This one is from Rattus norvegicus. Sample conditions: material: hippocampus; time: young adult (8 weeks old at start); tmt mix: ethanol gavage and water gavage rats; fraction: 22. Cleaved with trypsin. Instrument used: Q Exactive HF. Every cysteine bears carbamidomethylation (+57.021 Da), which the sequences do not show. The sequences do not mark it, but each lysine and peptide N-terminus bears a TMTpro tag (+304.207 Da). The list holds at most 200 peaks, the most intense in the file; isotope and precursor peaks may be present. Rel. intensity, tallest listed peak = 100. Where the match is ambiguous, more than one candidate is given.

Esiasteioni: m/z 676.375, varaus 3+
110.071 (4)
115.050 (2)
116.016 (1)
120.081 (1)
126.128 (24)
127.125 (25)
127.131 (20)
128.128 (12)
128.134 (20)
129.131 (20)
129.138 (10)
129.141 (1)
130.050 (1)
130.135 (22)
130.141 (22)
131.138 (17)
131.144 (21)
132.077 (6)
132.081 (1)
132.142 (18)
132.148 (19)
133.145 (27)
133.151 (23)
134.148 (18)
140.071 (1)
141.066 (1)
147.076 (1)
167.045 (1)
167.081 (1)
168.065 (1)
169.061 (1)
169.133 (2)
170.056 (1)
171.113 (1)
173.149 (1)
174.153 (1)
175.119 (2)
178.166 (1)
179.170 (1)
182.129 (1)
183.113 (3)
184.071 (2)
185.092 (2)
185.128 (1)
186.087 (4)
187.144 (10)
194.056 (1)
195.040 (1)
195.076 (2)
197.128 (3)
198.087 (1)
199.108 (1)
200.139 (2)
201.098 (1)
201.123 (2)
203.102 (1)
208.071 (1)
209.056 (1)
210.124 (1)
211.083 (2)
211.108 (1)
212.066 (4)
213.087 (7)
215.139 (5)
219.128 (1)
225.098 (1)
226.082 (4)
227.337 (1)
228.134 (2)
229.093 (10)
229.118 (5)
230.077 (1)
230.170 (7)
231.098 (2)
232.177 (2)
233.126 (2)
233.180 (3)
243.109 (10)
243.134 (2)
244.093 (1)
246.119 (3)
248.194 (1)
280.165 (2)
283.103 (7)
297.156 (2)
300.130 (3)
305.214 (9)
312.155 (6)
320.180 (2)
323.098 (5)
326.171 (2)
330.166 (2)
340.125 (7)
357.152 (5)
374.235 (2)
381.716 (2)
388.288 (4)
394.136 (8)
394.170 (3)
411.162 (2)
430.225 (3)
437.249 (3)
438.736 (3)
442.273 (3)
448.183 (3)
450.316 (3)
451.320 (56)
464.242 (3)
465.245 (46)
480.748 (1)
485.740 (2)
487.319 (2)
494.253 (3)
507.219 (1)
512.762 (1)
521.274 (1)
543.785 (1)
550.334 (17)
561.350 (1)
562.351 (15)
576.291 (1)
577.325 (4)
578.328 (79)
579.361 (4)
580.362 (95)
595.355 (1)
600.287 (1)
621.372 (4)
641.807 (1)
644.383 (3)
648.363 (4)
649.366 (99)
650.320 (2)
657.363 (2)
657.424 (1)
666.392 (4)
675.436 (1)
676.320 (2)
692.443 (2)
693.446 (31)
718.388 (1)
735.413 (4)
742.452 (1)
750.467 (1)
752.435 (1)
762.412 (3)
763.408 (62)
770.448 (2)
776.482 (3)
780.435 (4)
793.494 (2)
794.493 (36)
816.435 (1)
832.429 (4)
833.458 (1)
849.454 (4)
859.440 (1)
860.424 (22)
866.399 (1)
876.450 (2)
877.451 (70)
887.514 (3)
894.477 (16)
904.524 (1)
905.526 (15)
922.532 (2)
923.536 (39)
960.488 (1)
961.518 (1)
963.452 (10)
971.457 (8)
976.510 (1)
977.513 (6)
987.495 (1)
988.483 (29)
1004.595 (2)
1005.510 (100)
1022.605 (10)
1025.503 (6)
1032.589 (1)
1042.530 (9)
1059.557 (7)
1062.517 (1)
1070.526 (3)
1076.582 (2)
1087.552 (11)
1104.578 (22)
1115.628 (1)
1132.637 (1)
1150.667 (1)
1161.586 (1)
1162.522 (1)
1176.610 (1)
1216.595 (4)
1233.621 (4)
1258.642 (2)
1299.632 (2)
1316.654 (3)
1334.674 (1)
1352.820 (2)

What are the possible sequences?
CIANNQVETLEK
Probability correct: 99%
Alternatives: none

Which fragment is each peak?
451.320 is y1; 580.362 is y2; 693.446 is y3; 794.493 is y4; 923.536 is y5; 1022.605 is y6; 1150.667 is y7; 465.245 is b1; 578.328 is b2; 649.366 is b3; 763.408 is b4; 877.451 is b5; 1005.510 is b6; 1104.578 is b7; 1233.621 is b8; 1334.674 is b9; 562.351 is y2-H2O; 675.436 is y3-H2O; 776.482 is y4-H2O; 905.526 is y5-H2O; 1004.595 is y6-H2O; 859.440 is b5-H2O; 860.424 is b5-NH3; 987.495 is b6-H2O; 988.483 is b6-NH3; 1087.552 is b7-NH3; 1216.595 is b8-NH3; 1316.654 is b9-H2O; 437.249 is a1; 550.334 is a2; 621.372 is a3; 735.413 is a4; 849.454 is a5; 977.513 is a6; 1076.582 is a7; 185.128 is internal IA; 186.087 is internal AN; 187.144 is internal TL-CO; 197.128 is internal TL-H2O; 200.139 is internal QV-CO; 201.098 is internal NN-CO; 201.123 is internal VE-CO; 203.102 is internal ET-CO; 211.108 is internal VE-H2O; 213.087 is internal ET-H2O; 215.139 is internal TL; 228.134 is internal QV; 229.093 is internal NN; 229.118 is internal VE; 231.098 is internal ET; 243.109 is internal NQ; 243.134 is internal LE; 300.130 is internal ANN; 312.155 is internal VET-H2O; 330.166 is internal VET; 357.152 is internal NNQ; 305.214 is whole tag; 126.128 is reporter ion; 127.125 is reporter ion; 127.131 is reporter ion; 128.128 is reporter ion; 128.134 is reporter ion; 129.131 is reporter ion; 129.138 is reporter ion; 129.141 is reporter ion; 130.135 is reporter ion; 130.141 is reporter ion; 131.138 is reporter ion; 131.144 is reporter ion; 132.142 is reporter ion; 132.148 is reporter ion; 133.145 is reporter ion; 133.151 is reporter ion; 134.148 is reporter ion
Likely also present: HGGTIPVVPTAEFQDR, 3+, precursor 676.70. Ions: 175.119 is y1; 657.363 is b4; 770.448 is b5; 866.399 is y7; 963.452 is y8; 1062.517 is y9; 1161.586 is y10; 1258.642 is y11